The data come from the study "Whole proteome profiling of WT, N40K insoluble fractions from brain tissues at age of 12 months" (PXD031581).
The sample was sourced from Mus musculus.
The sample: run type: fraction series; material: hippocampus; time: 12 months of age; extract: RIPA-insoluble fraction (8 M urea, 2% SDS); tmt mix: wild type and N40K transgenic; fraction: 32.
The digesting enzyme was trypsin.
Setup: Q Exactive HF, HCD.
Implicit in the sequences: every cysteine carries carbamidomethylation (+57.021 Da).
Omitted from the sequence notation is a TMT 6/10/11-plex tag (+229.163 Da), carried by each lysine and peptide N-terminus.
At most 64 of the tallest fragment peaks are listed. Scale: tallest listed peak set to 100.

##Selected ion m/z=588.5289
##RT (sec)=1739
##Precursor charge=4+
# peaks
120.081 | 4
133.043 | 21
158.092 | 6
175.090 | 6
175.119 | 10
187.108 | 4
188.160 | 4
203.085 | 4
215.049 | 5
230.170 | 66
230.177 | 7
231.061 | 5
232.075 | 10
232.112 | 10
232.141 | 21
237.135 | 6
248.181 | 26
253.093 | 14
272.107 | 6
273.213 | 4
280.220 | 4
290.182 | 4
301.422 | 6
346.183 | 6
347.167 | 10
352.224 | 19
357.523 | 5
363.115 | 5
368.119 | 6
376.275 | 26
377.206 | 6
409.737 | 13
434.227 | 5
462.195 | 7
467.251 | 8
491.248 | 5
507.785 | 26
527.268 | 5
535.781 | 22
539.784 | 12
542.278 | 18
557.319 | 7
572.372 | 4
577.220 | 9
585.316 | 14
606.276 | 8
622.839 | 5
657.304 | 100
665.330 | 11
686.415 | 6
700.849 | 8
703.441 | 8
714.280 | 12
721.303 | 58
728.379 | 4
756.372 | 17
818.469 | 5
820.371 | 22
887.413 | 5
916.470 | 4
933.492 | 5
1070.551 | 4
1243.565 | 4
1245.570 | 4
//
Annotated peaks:
mz,ion
175.119,y1 +R
232.141,y2 +G
346.183,y3 +N
539.784,b6^2
158.092,y1-NH3
133.043,immonium C(cam)
230.170,tag ion
Leading candidate: KM[Oxidation]GGDDVMACVHDDNGR
How sure: 85%
Other contenders: other [15%]
Modifications: oxidation on M2
Molecular formula: C88[13C]8H157N27[15N]2O33S3
Mass error: -0.2 ppm
Matched intensity: 18%
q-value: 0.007
Taxon: Mus musculus
Residues the ladder does not order: K1-D6, V7-D14